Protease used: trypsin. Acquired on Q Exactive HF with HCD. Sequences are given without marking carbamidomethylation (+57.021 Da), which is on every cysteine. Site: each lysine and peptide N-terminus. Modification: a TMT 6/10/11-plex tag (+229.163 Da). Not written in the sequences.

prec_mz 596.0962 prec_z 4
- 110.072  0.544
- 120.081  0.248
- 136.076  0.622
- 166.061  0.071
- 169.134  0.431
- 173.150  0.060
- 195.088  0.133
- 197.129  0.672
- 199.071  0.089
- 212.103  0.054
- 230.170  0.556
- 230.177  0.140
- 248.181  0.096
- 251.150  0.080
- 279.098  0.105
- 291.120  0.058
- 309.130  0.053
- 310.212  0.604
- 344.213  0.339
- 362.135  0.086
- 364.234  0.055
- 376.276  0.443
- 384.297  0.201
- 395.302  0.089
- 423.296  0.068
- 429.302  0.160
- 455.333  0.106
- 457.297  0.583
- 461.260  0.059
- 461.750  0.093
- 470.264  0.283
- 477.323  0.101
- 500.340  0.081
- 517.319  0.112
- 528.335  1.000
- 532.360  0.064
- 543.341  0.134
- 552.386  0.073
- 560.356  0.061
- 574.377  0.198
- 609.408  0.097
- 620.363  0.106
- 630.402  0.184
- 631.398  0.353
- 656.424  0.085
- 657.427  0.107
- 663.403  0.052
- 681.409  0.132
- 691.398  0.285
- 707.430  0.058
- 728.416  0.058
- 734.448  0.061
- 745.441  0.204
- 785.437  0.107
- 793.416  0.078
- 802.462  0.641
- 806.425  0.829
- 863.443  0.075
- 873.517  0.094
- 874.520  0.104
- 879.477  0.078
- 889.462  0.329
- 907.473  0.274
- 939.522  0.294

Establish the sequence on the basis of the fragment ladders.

The precursor ion at m/z 596.0962 carries charge 4+, so its neutral mass is 2380.356 Da.

Stepping through the y ions from the C-terminus, beginning from water plus a proton (19.018):
y1 376.276: +357.258 = K(+229.16)
y2 477.323: +101.047 = T
y3 574.377: +97.054 = P
y4 631.398: +57.021 = G
y5 745.441: +114.043 = N
y6 802.462: +57.021 = G
y7 939.522: +137.060 = H
From the final y ion to the full peptide (MH+): 1441.84 = an unresolved gap

The b-ion series, read from the N-terminus, with a start of 1.007 (one proton):
b1 344.213: +343.206 = N with the terminal +229.16
b2 457.297: +113.084 = L/I
b3 528.335: +71.038 = A
b4 691.398: +163.063 = Y
b5 806.425: +115.027 = D
b6 907.473: +101.048 = T

Given the precursor mass, the b ion at 907.473 and the y ion at 939.522 break bonds that are 535.38 apart: an unresolved gap

These steps get as far as NLAYDT<535.38>HGNGPTK, leaving the gaps open. Leu and Ile weigh the same, so both are written L.

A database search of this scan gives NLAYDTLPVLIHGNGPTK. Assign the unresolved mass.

The gap of 535.38 is LPVLI, calculated 535.373.
Whole peptide: calculated 2380.352 Da, measured 2380.356.

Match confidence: very high, 99%
Annotation:
376.276	y1
477.323	y2
574.377	y3
631.398	y4
745.441	y5
802.462	y6
939.522	y7
470.264	y7++
681.409	y11++
344.213	b1
457.297	b2
528.335	b3
691.398	b4
806.425	b5
907.473	b6
728.416	y5-NH3
785.437	y6-NH3
461.260	y7-H2O++
461.750	y7-NH3++
889.462	b6-H2O
429.302	a2
500.340	a3
663.403	a4
879.477	a6
169.134	int. PV-CO
195.088	int. HG
197.129	int. PV
251.150	int. IH
279.098	int. YD
309.130	int. HGN
310.212	int. LPV
364.234	int. LIH
423.296	int. LPVL
560.356	int. PVLIH
110.072	immonium H
136.076	immonium Y
230.170	tag ion